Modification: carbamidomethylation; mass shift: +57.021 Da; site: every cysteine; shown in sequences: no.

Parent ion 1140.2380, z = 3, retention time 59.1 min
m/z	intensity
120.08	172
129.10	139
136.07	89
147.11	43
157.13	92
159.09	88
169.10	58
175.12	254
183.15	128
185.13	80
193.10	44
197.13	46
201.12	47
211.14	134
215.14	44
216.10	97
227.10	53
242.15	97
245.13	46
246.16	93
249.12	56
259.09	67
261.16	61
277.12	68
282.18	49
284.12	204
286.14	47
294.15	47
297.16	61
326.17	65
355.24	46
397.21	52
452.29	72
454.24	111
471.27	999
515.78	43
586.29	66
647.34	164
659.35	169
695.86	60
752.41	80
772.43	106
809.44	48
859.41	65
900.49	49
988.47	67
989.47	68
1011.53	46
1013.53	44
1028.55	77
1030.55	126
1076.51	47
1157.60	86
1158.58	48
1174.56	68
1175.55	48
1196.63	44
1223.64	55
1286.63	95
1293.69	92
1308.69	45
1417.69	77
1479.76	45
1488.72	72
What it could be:
1. GEPPWLCRLQLEPLLQAMEEQQLGNLEAR, 0.90
Elemental formula: C149H240N42O46S2
Calculated monoisotopic mass: 3417.7173 Da
Precursor mass error: -7.4 ppm
Bonds covered: 12 of 28
Measured neutral mass: 3417.692 Da
Interpreted peaks: 159.09 is immonium W, 175.12 is y1, 246.16 is y2, 284.12 is b3, 355.24 is internal-LQL, 452.29 is internal-PLLQ, 659.35 is y6, 772.43 is y7, 900.49 is y8, 1011.53 is y9-NH3, 1028.55 is y9, 1157.60 is y10, 1286.63 is y11, 1417.69 is y12, 1479.76 is b12, 1488.72 is y13

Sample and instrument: Recorded for this sample: run type: standard. Precursor fragmentation: HCD. Source: synthetic peptides.